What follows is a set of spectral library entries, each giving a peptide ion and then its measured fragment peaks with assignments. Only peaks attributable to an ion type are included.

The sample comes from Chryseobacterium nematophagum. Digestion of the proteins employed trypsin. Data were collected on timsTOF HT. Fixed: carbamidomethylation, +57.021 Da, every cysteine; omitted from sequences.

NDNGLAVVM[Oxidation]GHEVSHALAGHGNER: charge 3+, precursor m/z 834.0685
* 2500.183[1.00] precursor
* 2386.147[0.05] y23
* 2254.081[0.02] y22-NH3
* 2157.070[0.16] y21
* 2100.050[0.07] y20
* 1986.957[0.38] y19
* 1922.965[0.07] y19-CH4SO
* 1816.857[0.19] y17
* 1798.834[0.03] y17-H2O
* 1760.837[0.03] b17
* 1752.852[0.09] y17-CH4SO
* 1717.792[0.10] y16
* 1647.742[0.03] b16
* 1576.729[0.03] b15
* 1148.564[0.03] y11
* 1079.028[0.04] y21^2+
* 958.966[0.08] y18^2+ iso1
* 958.470[0.05] y18^2+
* 924.465[0.03] y9
* 916.440[0.02] b18^2+
* 859.387[0.05] y16^2+
* 853.422[0.06] y8
* 824.381[0.02] b16^2+
* 785.876[0.06] y15^2+
* 757.709[0.03] y22^3+
* 740.347[0.08] y7
* 684.333[0.06] b7
* 669.304[0.05] y6
* 667.310[0.02] b7-NH3
* 585.268[0.03] b6
* 568.233[0.04] b6-NH3
* 514.229[0.02] b5
* 486.230[0.07] a5
* 475.230[0.03] y4
* 401.141[0.08] b4
* 384.115[0.02] b4-NH3
Confidence: 99%